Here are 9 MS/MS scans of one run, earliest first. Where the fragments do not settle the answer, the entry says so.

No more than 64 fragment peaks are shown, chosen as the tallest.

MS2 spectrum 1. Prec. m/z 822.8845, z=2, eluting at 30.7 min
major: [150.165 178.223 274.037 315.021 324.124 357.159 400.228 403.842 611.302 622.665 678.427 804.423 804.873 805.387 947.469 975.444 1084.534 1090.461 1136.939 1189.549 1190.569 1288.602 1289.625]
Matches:
1. C[+57.0215]PVVVDSSSAQN[+0.9840]GAPR (prob. 90%)
Elemental formula: C66H109N21O26S
Share of listed intensity explained: 33%
Source protein: KICSTOR complex protein SZT2 (SZT2, Q5T011)
Measured neutral mass: 1643.754 Da
Order not shown by the fragments: C1-V3, S7-N12, G13-R16
Matched peaks:
357.159 b3
400.228 y4
975.444 y10
1090.461 y11
1189.549 y12
1288.602 y13

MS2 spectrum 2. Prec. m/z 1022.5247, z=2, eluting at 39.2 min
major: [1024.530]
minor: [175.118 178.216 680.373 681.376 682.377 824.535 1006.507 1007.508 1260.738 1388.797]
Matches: unidentified
Measured neutral mass: 2043.035 Da

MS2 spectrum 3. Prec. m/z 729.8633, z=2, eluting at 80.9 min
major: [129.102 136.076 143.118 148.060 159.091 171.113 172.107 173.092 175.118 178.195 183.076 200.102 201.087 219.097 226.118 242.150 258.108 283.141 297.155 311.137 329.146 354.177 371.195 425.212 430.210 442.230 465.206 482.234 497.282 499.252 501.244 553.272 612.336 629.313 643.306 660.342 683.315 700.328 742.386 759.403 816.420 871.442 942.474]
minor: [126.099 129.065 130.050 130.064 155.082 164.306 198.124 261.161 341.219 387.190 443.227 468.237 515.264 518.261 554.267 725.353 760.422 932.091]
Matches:
1. AVAEQLFGPQAQAE (prob. 99%)
Elemental formula: C64H99N17O22
Share of listed intensity explained: 68%
Source protein: Retinaldehyde-binding protein 1 (RLBP1, P12271)
Measured neutral mass: 1457.712 Da
Order not shown by the fragments: A1-V2, P9-Q12
Matched peaks:
130.050 y1-H2O
143.118 a2
148.060 y1
155.082 int GP
171.113 b2
172.107 int QA-CO
198.124 int PQ-CO
200.102 int QA
201.087 y2-H2O
219.097 y2
226.118 int PQ
242.150 b3
258.108 int EQ
261.161 int LF
283.141 int GPQ
297.155 int PQA
329.146 y3-H2O
354.177 int GPQA
371.195 b4
425.212 int PQAQ
430.210 int FGPQ
442.230 int AEQL
499.252 b5
518.261 int EQLF
612.336 b6
643.306 y6
700.328 y7
742.386 b7-NH3
759.403 b7
816.420 b8
942.474 y9-H2O

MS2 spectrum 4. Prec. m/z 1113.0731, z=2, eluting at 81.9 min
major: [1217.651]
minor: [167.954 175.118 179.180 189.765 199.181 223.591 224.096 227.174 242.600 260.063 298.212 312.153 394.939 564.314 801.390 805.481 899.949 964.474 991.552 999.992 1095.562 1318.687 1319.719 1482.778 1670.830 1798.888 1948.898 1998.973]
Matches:
1. IIAEGAN[-17.0265]GPTTPEADKIFLER (prob. 70%)
Measured neutral mass: 2224.132 Da
Matched peaks:
175.118 y1
199.181 a2
227.174 b2
298.212 b3
564.314 y4
805.481 y6
899.949 y17++
964.474 y18++
991.552 y8
999.992 y19++
1217.651 y10
1318.687 y11
1670.830 y15
1798.888 y17
1998.973 y19

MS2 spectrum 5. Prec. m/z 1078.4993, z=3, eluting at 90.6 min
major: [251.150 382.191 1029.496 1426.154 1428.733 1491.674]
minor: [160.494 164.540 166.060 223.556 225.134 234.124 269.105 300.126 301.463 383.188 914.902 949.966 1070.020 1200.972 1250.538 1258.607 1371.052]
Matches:
1. IHMPAALVANLC[+57.0215]DDRYNWC[+57.0215]YHTEVQR picked at isotope +1 (prob. 60%)
Measured neutral mass: 3232.476 Da (M+1 peak)
Matched peaks:
251.150 b2
269.105 int HM
382.191 b3
1426.154 y23++
1491.674 y24++

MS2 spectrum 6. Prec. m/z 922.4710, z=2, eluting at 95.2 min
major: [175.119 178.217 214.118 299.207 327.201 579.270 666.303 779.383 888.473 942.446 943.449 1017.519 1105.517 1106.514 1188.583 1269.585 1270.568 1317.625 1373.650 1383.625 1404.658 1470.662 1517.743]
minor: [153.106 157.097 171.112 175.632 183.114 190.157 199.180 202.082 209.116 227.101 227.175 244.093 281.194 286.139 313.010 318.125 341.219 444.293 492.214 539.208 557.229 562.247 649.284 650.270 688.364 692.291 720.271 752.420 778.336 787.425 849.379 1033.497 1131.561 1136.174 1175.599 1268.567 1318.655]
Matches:
1. GVGIISEGNETVED[+14.0157]IAAR (prob. 20%)
2. GVGIISEGNETVE[+14.0157]DIAAR (prob. 20%)
3. GVGIISEGNETVEDIAAR[+14.0157] (prob. 5%)
The peaks do not settle the modification site.
Measured neutral mass: 1842.927 Da
Matched peaks, taking the likeliest candidate:
157.097 b2
175.119 y1
214.118 b3
299.207 a4
327.201 b4
688.364 y6
787.425 y7
888.473 y8
1017.519 y9
1131.561 y10
1188.583 y11
1317.625 y12
1404.658 y13
1517.743 y14

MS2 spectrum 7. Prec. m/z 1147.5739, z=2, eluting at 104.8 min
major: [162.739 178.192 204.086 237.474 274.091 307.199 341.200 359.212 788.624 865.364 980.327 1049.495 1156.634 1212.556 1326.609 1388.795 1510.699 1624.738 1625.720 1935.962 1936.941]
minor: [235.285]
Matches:
1. KMVPTINAINYALGNEMVC[+57.0215]R (prob. 90%)
Elemental formula: C98H164N28O29S3
Share of listed intensity explained: 47%
Source protein: RPE-retinal G protein-coupled receptor (RGR, P47804)
Measured neutral mass: 2293.133 Da
Order not shown by the fragments: K1-V3, P4-I6, A8-I9, A12-L13, G14-R20
Matched peaks:
341.200 b3-H2O
359.212 b3
865.364 y7
1049.495 y9
1212.556 y10
1326.609 y11
1510.699 y13
1624.738 y14
1935.962 y17

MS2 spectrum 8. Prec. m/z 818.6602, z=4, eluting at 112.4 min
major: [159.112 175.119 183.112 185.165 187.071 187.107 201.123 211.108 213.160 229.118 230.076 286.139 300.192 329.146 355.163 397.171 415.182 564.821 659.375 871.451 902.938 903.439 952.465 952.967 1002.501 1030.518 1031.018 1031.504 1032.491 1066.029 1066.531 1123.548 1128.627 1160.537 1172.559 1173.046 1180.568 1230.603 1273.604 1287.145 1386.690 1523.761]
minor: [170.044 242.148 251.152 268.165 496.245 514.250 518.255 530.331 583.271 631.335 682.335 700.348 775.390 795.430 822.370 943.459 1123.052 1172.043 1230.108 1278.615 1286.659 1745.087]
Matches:
1. EVGEVSVLVNN[+0.9840]AGVVSGHHLLEC[+57.0215]PDELIER (prob. 45%)
2. EVGEVSVLVN[+0.9840]NAGVVSGHHLLEC[+57.0215]PDELIER (prob. 45%)
The peaks do not settle the modification site.
Source protein: Retinol dehydrogenase 10 (RDH10, Q8IZV5)
Measured neutral mass: 3270.612 Da
Matched peaks, taking the likeliest candidate:
159.112 int VS-CO
175.119 y1
185.165 int VL-CO
187.071 int GE
187.107 int VS
201.123 a2
211.108 b2-H2O
213.160 int VL
229.118 b2
230.076 int NN[+0.9840]
251.152 int HL
286.139 b3
300.192 int SVL
329.146 int VNN[+0.9840]
397.171 b4-H2O
415.182 b4
496.245 b5-H2O
514.250 b5
530.331 y4
583.271 b6-H2O
659.375 y5
682.335 b7-H2O
700.348 b7
795.430 b8-H2O
871.451 y7
902.938 y15++
903.439 y15++ 13C
943.459 b19++
952.465 y16++
952.967 y16++ 13C
1030.518 y18++
1031.018 y18++ 13C
1066.029 y19++
1066.531 y19++ 13C
1123.548 y20++
1160.537 y9
1172.043 y21-NH3++
1180.568 y21++
1230.108 y22++
1273.604 y10
1286.659 y23++
1386.690 y11
1523.761 y12

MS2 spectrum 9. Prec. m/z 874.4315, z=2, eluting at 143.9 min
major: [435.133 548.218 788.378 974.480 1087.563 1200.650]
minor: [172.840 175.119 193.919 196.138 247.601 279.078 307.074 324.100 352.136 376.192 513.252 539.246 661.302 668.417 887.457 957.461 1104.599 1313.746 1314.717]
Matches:
1. C[+39.9949]YQLLLSVFQHSNR (prob. 75%)
Measured neutral mass: 1746.848 Da
Matched peaks:
175.119 y1
279.078 a2
307.074 b2
376.192 y3
435.133 b3
513.252 y4
548.218 b4
661.302 b5
788.378 y6
887.457 y7
957.461 y8-NH3
974.480 y8
1087.563 y9
1200.650 y10
1313.746 y11

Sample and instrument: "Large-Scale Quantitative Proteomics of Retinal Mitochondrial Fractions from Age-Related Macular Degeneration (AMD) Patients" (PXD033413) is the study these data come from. Origin (species): Homo sapiens. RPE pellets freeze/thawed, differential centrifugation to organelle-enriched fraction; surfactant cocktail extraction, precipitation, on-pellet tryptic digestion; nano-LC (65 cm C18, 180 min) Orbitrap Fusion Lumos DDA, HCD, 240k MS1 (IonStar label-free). Sample details: material: retinal pigment epithelium, organelle-enriched fraction; clinical group: early AMD (Minnesota Grading System stage 2). Enzymatic digestion was performed using trypsin. Data were collected on Orbitrap Fusion Lumos.